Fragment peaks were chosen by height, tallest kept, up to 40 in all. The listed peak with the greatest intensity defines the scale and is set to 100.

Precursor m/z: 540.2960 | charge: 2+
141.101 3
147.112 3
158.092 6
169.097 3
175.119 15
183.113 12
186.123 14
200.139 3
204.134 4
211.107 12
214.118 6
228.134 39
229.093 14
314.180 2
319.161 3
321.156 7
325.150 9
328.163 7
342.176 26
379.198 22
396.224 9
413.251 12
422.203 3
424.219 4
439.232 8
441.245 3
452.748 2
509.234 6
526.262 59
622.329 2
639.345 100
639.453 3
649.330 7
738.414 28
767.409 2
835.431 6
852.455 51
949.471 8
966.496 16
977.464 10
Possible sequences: {"LNNVISTYR": "99%"}
Elemental formula: C47H78N14O15 | Matched intensity: 84% | Organism: Bdellovibrio bacteriovorus | Observed mass: 1078.577 Da | Order not fixed by the main ion series: T7-Y8
Peaks accounted for:
141.101 3 unknown
147.112 3 unknown
158.092 6 y1-NH3
169.097 3 unknown
175.119 15 y1
183.113 12 unknown
186.123 14 NV-CO internal
200.139 3 a2
204.134 4 unknown
211.107 12 b2-NH3
214.118 6 NV internal
228.134 39 b2
229.093 14 NN internal
314.180 2 a3
319.161 3 unknown
321.156 7 y2-NH3
325.150 9 b3-NH3
328.163 7 NNV internal
342.176 26 b3
379.198 22 unknown
396.224 9 unknown
413.251 12 a4
422.203 3 y3-NH3
424.219 4 b4-NH3
439.232 8 y3
441.245 3 b4
452.748 2 unknown
509.234 6 y4-NH3
526.262 59 y4
622.329 2 unknown
639.345 100 y5
639.453 3 unknown
649.330 7 unknown
738.414 28 y6
767.409 2 unknown
835.431 6 y7-NH3
852.455 51 y7
949.471 8 y8-NH3
966.496 16 y8
977.464 10 unknown

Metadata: Conditions of this sample: organism: Bdellovibrio bacteriovorus; material: cells; extract: whole cell extract; method: Q Exactive, HCD, 120 min gradient. Digestion was done with trypsin. Fragmentation: HCD.